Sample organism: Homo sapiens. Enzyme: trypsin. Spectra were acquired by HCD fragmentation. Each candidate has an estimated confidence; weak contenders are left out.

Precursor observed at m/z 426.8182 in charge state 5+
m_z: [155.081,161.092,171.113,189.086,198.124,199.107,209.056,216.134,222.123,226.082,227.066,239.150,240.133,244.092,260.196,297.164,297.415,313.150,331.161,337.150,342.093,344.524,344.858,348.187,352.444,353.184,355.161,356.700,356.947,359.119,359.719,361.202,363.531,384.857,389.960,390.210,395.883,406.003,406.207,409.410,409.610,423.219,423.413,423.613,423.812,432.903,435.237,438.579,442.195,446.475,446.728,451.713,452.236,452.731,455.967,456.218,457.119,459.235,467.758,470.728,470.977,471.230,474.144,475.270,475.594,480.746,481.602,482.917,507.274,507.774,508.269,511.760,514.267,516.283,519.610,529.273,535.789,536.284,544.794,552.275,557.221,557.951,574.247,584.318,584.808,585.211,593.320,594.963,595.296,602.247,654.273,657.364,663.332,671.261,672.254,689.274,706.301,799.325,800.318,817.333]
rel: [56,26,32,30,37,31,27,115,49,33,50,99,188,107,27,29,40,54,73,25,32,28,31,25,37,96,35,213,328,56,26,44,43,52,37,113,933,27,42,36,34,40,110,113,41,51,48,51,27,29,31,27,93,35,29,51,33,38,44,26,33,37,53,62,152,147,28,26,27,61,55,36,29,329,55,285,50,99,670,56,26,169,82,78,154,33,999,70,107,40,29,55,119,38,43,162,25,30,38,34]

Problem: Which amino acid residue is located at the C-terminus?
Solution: K = lysine.

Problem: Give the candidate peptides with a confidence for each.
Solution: {"SKDQDDQKPGPSERSRATK": "very high"}

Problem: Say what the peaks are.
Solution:
ion	m/z
internal PG	155.081
b(2)-H2O	198.124
b(2)-NH3	199.107
b(2)	216.134
internal DQ	244.092
b(3)-H2O	313.150
b(3)	331.161
y(9)³⁺	344.524
y(9)³⁺ iso1	344.858
internal DQD	359.119
y(6)²⁺	359.719
y(10)³⁺	363.531
y(11)³⁺	395.883
y(18)⁵⁺	409.410
y(18)⁵⁺ iso1	409.610
precursor-NH3⁵⁺	423.413
precursor-NH3⁵⁺ iso1	423.613
precursor-NH3⁵⁺ iso2	423.812
y(12)³⁺	438.579
b(4)-NH3	442.195
y(8)²⁺	467.758
internal DQDD	474.144
y(9)-H2O²⁺	507.274
y(9)-NH3²⁺	507.774
y(9)²⁺	516.283
y(14)³⁺	519.610
y(10)-H2O²⁺	535.789
y(10)-NH3²⁺	536.284
y(10)²⁺	544.794
b(5)-NH3	557.221
y(15)³⁺	557.951
b(5)	574.247
y(11)-H2O²⁺	584.318
y(11)-NH3²⁺	584.808
y(11)²⁺	593.320
y(12)²⁺	657.364
b(6)-H2O	671.261
b(6)	689.274
b(7)-H2O	799.325
b(7)	817.333